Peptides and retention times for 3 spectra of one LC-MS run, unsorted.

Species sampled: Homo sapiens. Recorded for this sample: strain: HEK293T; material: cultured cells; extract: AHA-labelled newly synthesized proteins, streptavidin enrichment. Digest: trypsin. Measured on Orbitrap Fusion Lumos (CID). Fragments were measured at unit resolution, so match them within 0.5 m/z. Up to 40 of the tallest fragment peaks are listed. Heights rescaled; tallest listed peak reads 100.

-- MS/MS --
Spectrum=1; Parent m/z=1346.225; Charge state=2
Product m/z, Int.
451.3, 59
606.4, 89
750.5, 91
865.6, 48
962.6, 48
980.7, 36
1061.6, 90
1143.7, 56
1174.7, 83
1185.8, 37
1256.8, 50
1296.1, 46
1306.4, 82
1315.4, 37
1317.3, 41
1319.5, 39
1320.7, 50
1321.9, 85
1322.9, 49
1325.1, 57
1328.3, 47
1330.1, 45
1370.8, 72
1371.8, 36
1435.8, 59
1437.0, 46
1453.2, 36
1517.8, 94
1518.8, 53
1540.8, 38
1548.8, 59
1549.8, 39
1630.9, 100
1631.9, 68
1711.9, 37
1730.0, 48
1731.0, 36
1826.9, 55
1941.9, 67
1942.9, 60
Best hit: (+304.21)-ATEPQMVLFNLYDDWLK(+304.21), probability 0.99
Ions assigned: 451.3 = y1; 606.4 = b3; 750.5 = y3; 865.6 = y4; 962.6 = b6; 980.7 = y5; 1061.6 = b7; 1143.7 = y6; 1174.7 = b8; 1256.8 = y7; 1321.9 = b9; 1322.9 = b9 M+1; 1370.8 = y8; 1371.8 = y8 M+1; 1435.8 = b10; 1437.0 = b10 M+1; 1517.8 = y9; 1518.8 = y9 M+1; 1548.8 = b11; 1549.8 = b11 M+1; 1630.9 = y10; 1631.9 = y10 M+1; 1711.9 = b12; 1730.0 = y11; 1731.0 = y11 M+1; 1826.9 = b13; 1941.9 = b14; 1942.9 = b14 M+1
Retention time: 154.2 min

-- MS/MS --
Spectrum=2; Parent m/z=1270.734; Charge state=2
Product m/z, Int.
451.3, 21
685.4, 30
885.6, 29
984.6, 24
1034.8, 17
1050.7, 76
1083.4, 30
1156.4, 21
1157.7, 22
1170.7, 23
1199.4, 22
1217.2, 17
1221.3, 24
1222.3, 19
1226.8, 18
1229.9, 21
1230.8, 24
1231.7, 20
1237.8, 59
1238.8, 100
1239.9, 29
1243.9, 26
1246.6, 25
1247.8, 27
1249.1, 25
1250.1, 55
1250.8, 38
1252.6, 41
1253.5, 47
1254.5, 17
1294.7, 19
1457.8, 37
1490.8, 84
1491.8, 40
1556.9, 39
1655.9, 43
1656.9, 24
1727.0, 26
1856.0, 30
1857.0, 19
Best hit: (+304.21)-AQNK(+304.21)PFYVVAESFK(+304.21), probability 0.99
Ions assigned: 451.3 = y1; 685.4 = y3; 885.6 = y5; 984.6 = y6; 1050.7 = b4; 1083.4 = y13++ or y7; 1246.6 = y8; 1294.7 = b6; 1457.8 = b7; 1490.8 = y10; 1491.8 = y10 M+1; 1556.9 = b8; 1655.9 = b9; 1656.9 = b9 M+1; 1727.0 = b10; 1856.0 = b11; 1857.0 = b11 M+1
Retention time: 59.8 min

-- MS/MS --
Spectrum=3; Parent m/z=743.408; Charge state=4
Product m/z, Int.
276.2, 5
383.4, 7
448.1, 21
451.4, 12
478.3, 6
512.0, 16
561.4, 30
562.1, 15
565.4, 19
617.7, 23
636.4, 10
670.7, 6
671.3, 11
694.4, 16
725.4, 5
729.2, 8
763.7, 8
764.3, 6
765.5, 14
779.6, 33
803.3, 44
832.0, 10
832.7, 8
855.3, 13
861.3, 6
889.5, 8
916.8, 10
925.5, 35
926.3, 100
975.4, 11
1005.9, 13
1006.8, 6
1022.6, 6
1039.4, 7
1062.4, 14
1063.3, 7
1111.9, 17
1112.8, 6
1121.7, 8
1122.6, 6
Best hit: (+304.21)-FIEAEQVPELEAVLHLVIASSDTR, probability 0.99
Ions assigned: 276.2 = y2; 478.3 = y4; 512.0 = b6++; 561.4 = b7++; 565.4 = b2 or y5; 617.7 = y17+++; 636.4 = y6; 694.4 = b3; 765.5 = b4; 925.5 = y17++; 975.4 = y18++; 1005.9 = b15++; 1022.6 = b6; 1039.4 = y19++; 1062.4 = b16++; 1111.9 = b17++; 1121.7 = b7; 1122.6 = b7 M+1
Retention time: 161.3 min